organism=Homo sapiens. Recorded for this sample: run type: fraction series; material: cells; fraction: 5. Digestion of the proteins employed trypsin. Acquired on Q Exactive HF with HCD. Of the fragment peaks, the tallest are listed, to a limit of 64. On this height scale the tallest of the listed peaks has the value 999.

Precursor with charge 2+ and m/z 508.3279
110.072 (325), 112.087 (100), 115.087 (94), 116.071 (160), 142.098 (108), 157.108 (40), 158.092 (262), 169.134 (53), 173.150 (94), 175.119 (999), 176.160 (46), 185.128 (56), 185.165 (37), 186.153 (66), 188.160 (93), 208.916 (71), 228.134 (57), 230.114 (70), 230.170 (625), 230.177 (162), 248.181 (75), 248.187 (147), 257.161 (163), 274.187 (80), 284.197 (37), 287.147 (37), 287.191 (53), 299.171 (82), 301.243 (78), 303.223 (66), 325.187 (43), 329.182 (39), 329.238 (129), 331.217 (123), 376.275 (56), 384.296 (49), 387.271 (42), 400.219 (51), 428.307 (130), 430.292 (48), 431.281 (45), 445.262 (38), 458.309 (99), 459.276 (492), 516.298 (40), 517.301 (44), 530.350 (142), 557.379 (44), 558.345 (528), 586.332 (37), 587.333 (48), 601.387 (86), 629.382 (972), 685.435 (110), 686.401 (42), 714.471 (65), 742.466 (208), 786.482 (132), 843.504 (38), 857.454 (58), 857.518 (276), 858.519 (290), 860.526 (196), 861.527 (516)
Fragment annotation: imm. R-NH3 at 112.087, y1-H2O at 157.108, y1-NH3 at 158.092, y1 at 175.119, int(AI) at 185.128, int(QV) at 228.134, cleaved tag at 230.170, y2-NH3 at 257.161, y2 at 274.187, int(VAI) at 284.197, int(QVA) at 299.171, a1 at 303.223, b1 at 331.217, y3 at 387.271, a2 at 431.281, y4 at 458.309, b2 at 459.276, a3 at 530.350, y5 at 557.379, b3 at 558.345, a4 at 601.387, b4 at 629.382, y6 at 685.435, a5 at 714.471, b5 at 742.466
Proposed sequence: (+229.16)-TQVAIVR 99%
Modifications: a TMT 6/10/11-plex tag on the N-terminus | Intensity explained: 58% | Bonds covered: 6 of 6 | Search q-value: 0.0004 | Neutral mass: 1014.641 Da | Residues whose order the peaks leave open: none